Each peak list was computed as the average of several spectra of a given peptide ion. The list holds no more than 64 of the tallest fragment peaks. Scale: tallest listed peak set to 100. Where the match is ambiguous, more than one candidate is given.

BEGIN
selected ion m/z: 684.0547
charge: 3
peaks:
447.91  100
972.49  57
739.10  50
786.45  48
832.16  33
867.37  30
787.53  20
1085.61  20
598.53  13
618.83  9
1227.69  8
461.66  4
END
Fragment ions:
| m/z | ion |
|---|---|
| 786.45 | y8 |
| 972.49 | y10 |
| 1085.61 | y11 |
| 1227.69 | y13 |
| 447.91 | b6(2+) |
| 739.10 | b12(2+) |
| 832.16 | b14(2+) |
| 867.37 | b15(2+) |
| 787.53 | y8 isotope |
Best match: [TMT6plex]-LELTHAALDALVDAAAAR
Reliability: 90%
Mods: a TMT 6/10/11-plex tag on the N-terminus | Theoretical neutral mass: 2049.1421 Da | Matched intensity: 93% | Bonds covered: 8 of 17 | Order not fixed by the main ion series: L1-H5, D9-A10, L11-V12, D13-A14, A16-R18

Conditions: In terms of species, the sample is from Zea mays. Fragmentation type: CID. Fragment tolerance: 0.5 m/z.